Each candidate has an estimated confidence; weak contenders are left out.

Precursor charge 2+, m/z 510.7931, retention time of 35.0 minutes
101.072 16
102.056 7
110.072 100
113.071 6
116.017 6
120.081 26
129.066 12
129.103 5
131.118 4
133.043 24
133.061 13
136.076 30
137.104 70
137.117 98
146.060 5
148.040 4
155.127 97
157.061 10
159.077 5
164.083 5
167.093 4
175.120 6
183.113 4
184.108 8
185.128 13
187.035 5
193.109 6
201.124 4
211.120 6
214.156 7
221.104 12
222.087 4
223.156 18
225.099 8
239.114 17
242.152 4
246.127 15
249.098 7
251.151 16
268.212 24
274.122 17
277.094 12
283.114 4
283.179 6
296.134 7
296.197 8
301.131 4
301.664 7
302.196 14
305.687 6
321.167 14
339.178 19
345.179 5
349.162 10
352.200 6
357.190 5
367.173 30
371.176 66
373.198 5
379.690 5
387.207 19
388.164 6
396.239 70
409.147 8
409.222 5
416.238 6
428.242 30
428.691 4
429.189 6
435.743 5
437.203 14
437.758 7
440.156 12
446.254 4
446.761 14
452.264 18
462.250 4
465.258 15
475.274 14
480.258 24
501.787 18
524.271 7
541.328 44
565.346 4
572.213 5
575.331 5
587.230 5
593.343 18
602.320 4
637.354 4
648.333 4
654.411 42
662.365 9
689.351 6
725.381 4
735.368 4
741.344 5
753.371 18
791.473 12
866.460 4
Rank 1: AGTHILC[Carbamidomethyl]IK[Label:13C(6)15N(2)] (high, 99%)
Mods: carbamidomethylation on C7 and a heavy SILAC label on K9
Chemical formula: C38[13C]6H77N11[15N]2O12S
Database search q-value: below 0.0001
Measured neutral mass: 1019.572 Da
Order not fixed by the main ion series: none
Ion assignments: 101.07 [a2]; 110.07 [H immonium]; 129.07 [b2]; 133.04 [C(cam) immonium]; 137.12 [y1-H2O]; 155.13 [y1]; 159.08 [int(GT)]; 211.12 [int(TH-CO)]; 221.10 [int(TH-H2O)]; 223.16 [int(HI-CO)]; 239.11 [int(TH)]; 246.13 [int(LC[Carbamidomethyl]-CO)]; 251.15 [int(HI)]; 268.21 [y2]; 274.12 [int(LC[Carbamidomethyl])]; 296.13 [int(GTH)]; 339.18 [a4]; 349.16 [b4-H2O]; 352.20 [int(THI)]; 367.17 [b4]; 387.21 [int(ILC[Carbamidomethyl])]; 396.24 [y6++]; 409.22 [int(GTHI)]; 428.24 [y3]; 437.76 [y7-H2O++]; 446.76 [y7++]; 452.26 [a5]; 462.25 [b5-H2O]; 475.27 [y8++]; 480.26 [b5]; 501.79 [precursor-H2O++]; 541.33 [y4]; 565.35 [a6]; 575.33 [b6-H2O]; 593.34 [b6]; 654.41 [y5]; 725.38 [a7]; 735.37 [b7-H2O]; 753.37 [b7]; 791.47 [y6]; 866.46 [b8]

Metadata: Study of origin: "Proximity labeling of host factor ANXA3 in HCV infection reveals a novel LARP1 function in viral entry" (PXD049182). Enzyme used for proteolysis: trypsin. How were the spectra acquired? On Q Exactive, using HCD.